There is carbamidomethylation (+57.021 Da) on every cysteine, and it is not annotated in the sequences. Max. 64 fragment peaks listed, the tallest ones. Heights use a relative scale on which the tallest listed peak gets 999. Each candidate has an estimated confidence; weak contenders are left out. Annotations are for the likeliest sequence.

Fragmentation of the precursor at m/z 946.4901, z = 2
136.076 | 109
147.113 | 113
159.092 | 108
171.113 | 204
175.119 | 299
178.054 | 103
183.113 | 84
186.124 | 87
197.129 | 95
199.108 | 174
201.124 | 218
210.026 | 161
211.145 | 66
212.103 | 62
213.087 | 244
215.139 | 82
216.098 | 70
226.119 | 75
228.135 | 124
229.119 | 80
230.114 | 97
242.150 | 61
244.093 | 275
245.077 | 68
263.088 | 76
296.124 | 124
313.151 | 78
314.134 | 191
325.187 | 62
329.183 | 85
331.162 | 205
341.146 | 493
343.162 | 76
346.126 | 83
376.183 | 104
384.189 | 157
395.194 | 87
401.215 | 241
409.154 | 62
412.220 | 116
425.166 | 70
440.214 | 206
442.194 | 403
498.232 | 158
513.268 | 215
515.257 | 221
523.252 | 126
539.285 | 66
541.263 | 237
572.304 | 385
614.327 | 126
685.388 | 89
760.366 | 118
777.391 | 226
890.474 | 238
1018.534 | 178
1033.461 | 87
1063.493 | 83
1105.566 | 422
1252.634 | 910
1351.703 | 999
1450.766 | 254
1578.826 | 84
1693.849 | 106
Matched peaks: 175.119 y1 +R | 401.215 y3 +PE | 515.257 y4 +N | 614.327 y5 +V | 777.391 y6 +Y | 890.474 y7 +L | 1018.534 y8 +Q | 1105.566 y9 +S | 1252.634 y10 +F | 1351.703 y11 +V | 1450.766 y12 +V | 1578.826 y13 +Q | 1693.849 y14 +D | 199.108 b2 +TP | 314.134 b3 +D | 442.194 b4 +Q | 541.263 b5 +V | 384.189 y3-NH3 | 498.232 y4-NH3 | 760.366 y6-NH3 | 296.124 b3-H2O | 425.166 b4-NH3 | 523.252 b5-H2O | 171.113 a2 | 513.268 a5 | 212.103 internal NP | 213.087 internal PD | 216.098 internal SQ | 228.135 internal QV | 242.150 internal QL | 244.093 internal DQ | 329.183 internal SQL | 341.146 internal PDQ | 343.162 internal DQV | 440.214 internal PDQV | 539.285 internal PDQVV | 136.076 Imm-Y
Possible identities:
#1 TPDQVVFSQLYVNPER [90%]
Modifications: none; Elemental formula: C85H130N22O27; Calculated monoisotopic mass: 1890.9476 Da; Cleavages seen: 13 of 15; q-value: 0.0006

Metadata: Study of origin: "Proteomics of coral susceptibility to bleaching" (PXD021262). Sample conditions: organism: Montipora capitata; material: coral tissue and skeletal matrix. Proteins were proteolysed with trypsin. Setup: Q Exactive, HCD.